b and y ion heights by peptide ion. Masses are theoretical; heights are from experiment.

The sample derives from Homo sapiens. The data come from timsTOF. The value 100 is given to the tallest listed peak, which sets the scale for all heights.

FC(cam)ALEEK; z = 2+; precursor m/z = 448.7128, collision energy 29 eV
- 276.1554 | 80.0 y2+
- 308.1064 | 39.3 b2+
- 379.1435 | 55.6 b3+
- 405.1980 | 36.3 y3+
- 492.2275 | 51.1 b4+
- 518.2820 | 45.2 y4+
- 589.3192 | 100.0 y5+
- 749.3498 | 85.2 y6+

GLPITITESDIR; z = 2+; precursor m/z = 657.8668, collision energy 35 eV
- 268.1656 | 67.0 b3+
- 288.2030 | 100.0 y2+
- 619.3046 | 31.0 y5+
- 720.3522 | 94.0 y6+
- 833.4363 | 46.0 y7+
- 934.4840 | 60.0 y8+
- 1027.5306 | 36.0 b10+
- 1047.5681 | 52.0 y9+
- 1144.6208 | 31.0 y10+

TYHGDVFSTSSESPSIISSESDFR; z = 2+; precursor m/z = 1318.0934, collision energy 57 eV
- 402.1772 | 100.0 b3+
- 673.2940 | 93.2 b6+
- 740.3210 | 64.9 y6+
- 820.3624 | 67.5 b7+
- 827.3530 | 40.2 y7+
- 1095.4741 | 41.0 b10+

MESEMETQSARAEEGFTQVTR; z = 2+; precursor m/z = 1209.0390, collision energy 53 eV
- 276.1666 | 40.9 y2+
- 503.2936 | 39.1 y4+
- 604.3413 | 100.0 y5+
- 808.4312 | 54.8 y7+
- 937.4738 | 35.6 y8+
- 1066.5164 | 43.5 y9+

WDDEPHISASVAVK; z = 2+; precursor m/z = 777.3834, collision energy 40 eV
- 246.1812 | 100.0 y2+
- 317.2183 | 69.7 y3+
- 417.1405 | 73.0 b3+
- 503.3188 | 85.4 y5+
- 546.1830 | 76.4 b4+
- 574.3559 | 48.3 y6+
- 661.3879 | 11.2 y7+
- 774.4720 | 64.1 y8+
- 780.2947 | 56.2 b6+
- 893.3788 | 83.2 b7+
- 911.5309 | 60.7 y9+
- 1008.5837 | 67.4 y10+
- 1137.6262 | 47.2 y11+
- 1237.5483 | 46.1 b11+

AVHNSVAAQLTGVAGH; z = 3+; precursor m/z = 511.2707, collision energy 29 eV
- 284.1353 | 44.8 y3+
- 383.2037 | 45.6 y4+
- 422.2146 | 60.8 b4+
- 439.7276 | 64.8 b9++
- 440.2252 | 59.2 y5+
- 496.2696 | 36.0 b10++
- 509.2467 | 61.6 b5+
- 541.2729 | 44.0 y6+
- 608.3151 | 52.8 b6+
- 654.3569 | 96.8 y7+
- 679.3522 | 100.0 b7+
- 750.3893 | 31.2 b8+
- 782.4155 | 26.4 y8+
- 878.4479 | 60.8 b9+
- 924.4897 | 46.4 y10+
- 991.5320 | 50.4 b10+

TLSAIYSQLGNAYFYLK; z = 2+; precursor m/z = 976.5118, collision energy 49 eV
- 486.2922 | 56.4 b5+
- 570.3286 | 73.1 y4+
- 733.3920 | 100.0 y5+
- 804.4291 | 70.5 y6+
- 975.4935 | 66.7 y8+
- 977.5302 | 32.1 b9+
- 1088.5775 | 79.5 y9+

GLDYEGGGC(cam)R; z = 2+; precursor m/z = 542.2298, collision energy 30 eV
- 286.1397 | 27.0 b3+
- 449.1925 | 20.4 y4+
- 449.2031 | 34.6 b4+
- 506.2140 | 43.2 y5+
- 635.2566 | 100.0 y6+
- 635.2672 | 18.7 b6+
- 749.3101 | 2.5 b8+
- 798.3199 | 39.6 y7+
- 913.3469 | 47.9 y8+

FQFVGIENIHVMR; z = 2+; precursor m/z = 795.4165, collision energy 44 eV
- 276.1343 | 100.0 b2+
- 405.2278 | 48.9 y3+
- 423.2027 | 61.1 b3+
- 579.2925 | 60.0 b5+
- 655.3708 | 37.8 y5+
- 769.4138 | 72.2 y6+
- 898.4564 | 28.9 y7+
- 1011.5404 | 72.2 y8+
- 1068.5619 | 77.8 y9+
- 1167.6302 | 42.2 y10+
- 1284.6736 | 70.0 b11+
- 1314.6987 | 35.5 y11+

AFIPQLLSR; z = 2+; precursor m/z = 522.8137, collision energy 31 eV
- 219.1128 | 8.2 b2+
- 262.1510 | 8.2 y2+
- 332.1969 | 7.2 b3+
- 375.2350 | 7.3 y3+
- 488.3191 | 37.5 y4+
- 616.3777 | 35.8 y5+
- 670.3923 | 2.4 b6+
- 713.4304 | 100.0 y6+
- 826.5145 | 16.4 y7+